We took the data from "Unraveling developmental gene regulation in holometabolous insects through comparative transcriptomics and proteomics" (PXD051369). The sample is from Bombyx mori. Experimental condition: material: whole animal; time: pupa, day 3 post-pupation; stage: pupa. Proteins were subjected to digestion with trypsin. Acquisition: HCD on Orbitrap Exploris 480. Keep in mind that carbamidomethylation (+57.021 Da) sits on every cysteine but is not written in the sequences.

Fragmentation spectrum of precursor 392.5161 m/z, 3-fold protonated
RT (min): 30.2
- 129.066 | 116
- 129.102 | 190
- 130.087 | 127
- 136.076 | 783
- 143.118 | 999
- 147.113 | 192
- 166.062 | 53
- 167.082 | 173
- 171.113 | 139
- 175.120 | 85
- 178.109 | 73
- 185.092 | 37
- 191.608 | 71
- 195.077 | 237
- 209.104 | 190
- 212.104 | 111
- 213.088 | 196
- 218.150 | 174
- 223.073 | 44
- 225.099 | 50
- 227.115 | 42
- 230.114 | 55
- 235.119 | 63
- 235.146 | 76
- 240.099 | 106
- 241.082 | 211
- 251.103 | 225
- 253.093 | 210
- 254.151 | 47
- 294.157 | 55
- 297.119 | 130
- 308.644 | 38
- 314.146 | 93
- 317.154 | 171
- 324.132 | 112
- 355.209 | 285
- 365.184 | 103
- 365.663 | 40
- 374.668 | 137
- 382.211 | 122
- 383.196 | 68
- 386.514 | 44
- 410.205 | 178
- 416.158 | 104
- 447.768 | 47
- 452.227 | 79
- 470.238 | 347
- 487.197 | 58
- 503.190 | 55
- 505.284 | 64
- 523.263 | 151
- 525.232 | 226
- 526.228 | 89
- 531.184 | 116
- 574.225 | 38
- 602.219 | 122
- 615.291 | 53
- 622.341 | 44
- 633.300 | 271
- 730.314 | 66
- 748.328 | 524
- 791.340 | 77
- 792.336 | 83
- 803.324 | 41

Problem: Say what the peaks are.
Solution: 143.118 (GI-CO internal), 136.076 (immonium Y), 748.328 (y(6)), 470.238 (y(4)), 355.209 (y(3)), 633.300 (y(5)), 525.232 (b(5)-H2O), 241.082 (b(2)-NH3), 253.093 (DH internal), 147.113 (y(1)), 209.104 (HA internal), 129.102 (y(1)-H2O), 410.205 (b(4)-H2O), 218.150 (y(2)), 317.154 (y(5)++), 171.113 (GI internal), 374.668 (y(6)++), 297.119 (b(3)-H2O), 130.087 (y(1)-NH3), 531.184 (DYDH internal), 324.132 (DHA internal), 240.099 (b(2)-H2O), 416.158 (YDH internal), 452.227 (y(4)-H2O), 178.109 (y(3)++), 730.314 (y(6)-H2O), 487.197 (YDHA internal), 230.114 (a(2)), 615.291 (y(5)-H2O), 225.099 (DH-CO internal), 386.514 (parent-H2O+++), 803.324 (b(7)-H2O), 365.663 (y(6)-H2O++), 308.644 (y(5)-NH3++)

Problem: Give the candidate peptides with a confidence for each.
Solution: QEGIDYDHAK (prob. 0.99)